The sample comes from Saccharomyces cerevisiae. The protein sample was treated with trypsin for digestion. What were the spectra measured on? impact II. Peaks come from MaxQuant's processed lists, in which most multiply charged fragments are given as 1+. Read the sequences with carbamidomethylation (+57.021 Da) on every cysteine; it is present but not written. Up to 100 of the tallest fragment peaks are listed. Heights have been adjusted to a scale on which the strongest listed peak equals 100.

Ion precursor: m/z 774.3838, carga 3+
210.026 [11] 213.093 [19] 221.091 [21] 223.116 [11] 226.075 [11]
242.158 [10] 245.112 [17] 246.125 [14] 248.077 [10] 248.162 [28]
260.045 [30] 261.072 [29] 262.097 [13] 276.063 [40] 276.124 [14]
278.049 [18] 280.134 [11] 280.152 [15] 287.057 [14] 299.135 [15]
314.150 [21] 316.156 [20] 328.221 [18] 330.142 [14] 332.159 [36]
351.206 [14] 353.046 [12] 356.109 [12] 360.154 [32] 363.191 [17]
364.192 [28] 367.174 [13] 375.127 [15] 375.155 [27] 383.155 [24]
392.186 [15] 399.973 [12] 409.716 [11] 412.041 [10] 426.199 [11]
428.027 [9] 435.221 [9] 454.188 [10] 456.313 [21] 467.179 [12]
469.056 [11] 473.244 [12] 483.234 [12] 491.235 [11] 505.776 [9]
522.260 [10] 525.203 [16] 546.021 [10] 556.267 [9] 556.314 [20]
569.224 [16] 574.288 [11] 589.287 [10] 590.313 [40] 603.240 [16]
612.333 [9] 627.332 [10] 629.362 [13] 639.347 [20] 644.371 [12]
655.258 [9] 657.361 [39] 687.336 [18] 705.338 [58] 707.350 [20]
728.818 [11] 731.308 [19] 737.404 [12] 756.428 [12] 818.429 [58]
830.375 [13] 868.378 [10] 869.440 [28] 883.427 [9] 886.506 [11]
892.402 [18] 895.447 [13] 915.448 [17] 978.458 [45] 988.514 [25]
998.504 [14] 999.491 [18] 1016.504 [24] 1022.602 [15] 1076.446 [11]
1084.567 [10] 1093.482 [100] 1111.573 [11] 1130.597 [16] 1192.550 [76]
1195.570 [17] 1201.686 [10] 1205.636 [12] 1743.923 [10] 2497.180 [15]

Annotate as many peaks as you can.
248.16 (y2+ +TK) | 363.19 (y3+ +D) | 590.31 (y5+ +NI) | 705.34 (y6+ +D) | 818.43 (y7+ +I) | 409.72 (y7++) | 978.46 (y8+ +C) | 1093.48 (y9+ +D) | 1192.55 (y10+ +V) | 883.43 (y15++) | 328.22 (b3+ +LTL) | 556.31 (b6+ +GNG) | 657.36 (b7+ +T) | 869.44 (b9+ +PD) | 1016.50 (b10+ +F) | 687.34 (y6-H2O+) | 1076.45 (y9-NH3+) | 639.35 (b7-H2O+) | 998.50 (b10-H2O+) | 999.49 (b10-NH3+) | 1111.57 (b11-H2O+) | 629.36 (a7+) | 988.51 (a10+) | 330.14 (int(GNGT)) | 360.15 (int(PDF)) | 473.24 (int(PDFI))

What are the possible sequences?
LTLGNGTPDFIVDCIDNIDTK
How sure: confident

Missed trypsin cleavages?
No.

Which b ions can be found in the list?
b3, b6, b7, b9 and b10.

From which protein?
tRNA threonylcarbamoyladenosine dehydratase 2 (TCD2, P36101), residues 173 to 193.